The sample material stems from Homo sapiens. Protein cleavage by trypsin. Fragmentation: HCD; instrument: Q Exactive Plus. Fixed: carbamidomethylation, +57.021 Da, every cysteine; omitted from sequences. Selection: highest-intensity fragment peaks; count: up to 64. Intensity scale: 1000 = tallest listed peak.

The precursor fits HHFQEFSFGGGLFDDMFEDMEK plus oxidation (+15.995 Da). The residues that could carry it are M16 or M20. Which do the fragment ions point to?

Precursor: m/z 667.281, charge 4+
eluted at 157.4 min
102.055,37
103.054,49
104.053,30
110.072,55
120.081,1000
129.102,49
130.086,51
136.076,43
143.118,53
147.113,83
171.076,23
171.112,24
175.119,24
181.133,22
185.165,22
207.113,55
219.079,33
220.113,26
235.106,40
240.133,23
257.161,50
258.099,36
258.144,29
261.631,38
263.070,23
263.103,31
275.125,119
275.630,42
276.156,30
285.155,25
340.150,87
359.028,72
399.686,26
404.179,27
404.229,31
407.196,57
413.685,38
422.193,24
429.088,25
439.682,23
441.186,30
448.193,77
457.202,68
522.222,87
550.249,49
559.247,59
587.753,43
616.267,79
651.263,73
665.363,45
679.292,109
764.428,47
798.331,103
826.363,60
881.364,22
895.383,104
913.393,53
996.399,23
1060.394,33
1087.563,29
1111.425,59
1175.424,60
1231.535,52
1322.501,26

The modification must be on M16, not on M20, to fit y3 at 407.196, y5 at 651.263 and y6 at 798.331. The location is M16: HHFQEFSFGGGLFDDM(ox)FEDMEK.

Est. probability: 99%
Explained peaks: 102.055 immonium E; 104.053 immonium M; 110.072 immonium H; 120.081 immonium F; 129.102 y1-H2O; 130.086 y1-NH3; 143.118 int. GL-CO; 147.113 y1; 171.112 int. GL; 207.113 int. FS-CO; 235.106 int. FS; 258.144 y2-H2O; 263.070 int. DM(ox); 263.103 int. FD; 275.125 b2; 275.630 b4^2+; 276.156 y2; 285.155 int. GGGL; 340.150 b5^2+; 404.179 b3-H2O; 407.196 y3; 413.685 b6^2+; 422.193 b3; 448.193 b7-H2O^2+; 457.202 b7^2+; 522.222 y4; 550.249 b4; 559.247 b9^2+; 587.753 b10^2+; 616.267 b11^2+; 651.263 y5; 679.292 b5; 798.331 y6; 826.363 b6; 895.383 b7-H2O; 913.393 b7; 996.399 y8-CH4SO; 1060.394 y8; 1111.425 y9-CH4SO; 1175.424 y9; 1231.535 b11; 1322.501 y10